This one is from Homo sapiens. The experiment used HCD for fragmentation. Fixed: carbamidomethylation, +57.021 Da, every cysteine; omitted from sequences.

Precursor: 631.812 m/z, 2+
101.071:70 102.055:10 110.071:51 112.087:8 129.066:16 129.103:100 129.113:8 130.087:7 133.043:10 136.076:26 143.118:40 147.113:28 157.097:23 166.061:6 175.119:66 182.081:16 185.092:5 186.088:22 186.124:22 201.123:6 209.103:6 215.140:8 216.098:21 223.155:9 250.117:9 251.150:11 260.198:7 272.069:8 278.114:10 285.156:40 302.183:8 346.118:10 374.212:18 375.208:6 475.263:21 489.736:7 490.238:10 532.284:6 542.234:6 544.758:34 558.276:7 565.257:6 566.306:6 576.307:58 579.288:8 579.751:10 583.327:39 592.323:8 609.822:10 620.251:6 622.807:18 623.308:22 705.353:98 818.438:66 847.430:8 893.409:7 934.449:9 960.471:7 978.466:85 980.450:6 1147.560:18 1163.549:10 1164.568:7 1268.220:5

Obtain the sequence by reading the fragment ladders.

The uncharged mass of the precursor at m/z 631.812 (2+) is 1261.609 Da.

y series, reading in from the C-terminus, initial value water plus a proton (19.018):
y1 175.119: +156.101 = R
y3 374.212: +199.093 = possibly A + Q (order not shown)
y4 475.263: +101.051 = T
y5 576.307: +101.044 = T
y6 705.353: +129.046 = E
y7 818.438: +113.085 = L/I
y8 978.466: +160.028 = C(+57.02)
y10 1163.549: +185.083 = possibly A + N, or G + Q (order not shown)
Gap between the last y ion and the whole peptide (MH+): 99.07 = V

Stepping through the b ions from the N-terminus, beginning from a proton (1.007):
b 157.097: +156.090 = possibly R, or G + V (order not shown)
b 285.156: +128.059 = Q
b 558.276: +273.120 = possibly C(+57.02) + L/I, or S + W (order not shown)

Across the two ladders, b 157.097 to the complement of y 1163.549: 57.02 = G

Putting the steps together: VGQCLETT{199.093}R. This is not a full sequence. L is written for L/I.

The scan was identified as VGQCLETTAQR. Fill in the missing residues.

199.093 = AQ (calculated 199.096)
The whole peptide comes to 1261.608 Da, against 1261.609 measured.

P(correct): 99%
Annotated peaks: 101.07 imm Q, 102.06 imm E, 112.09 imm R-17, 129.10 a2, 129.11 imm R, 133.04 imm C(cam), 157.10 b2, 175.12 y1, 186.09 int(GQ), 285.16 b3, 346.12 int(GQC), 374.21 y3, 475.26 y4, 489.74 y8(2+), 544.76 y9-18(2+), 558.28 b5, 576.31 y5, 622.81 p-18(2+), 623.31 p-18(2+) 13C, 705.35 y6, 818.44 y7, 978.47 y8, 1163.55 y10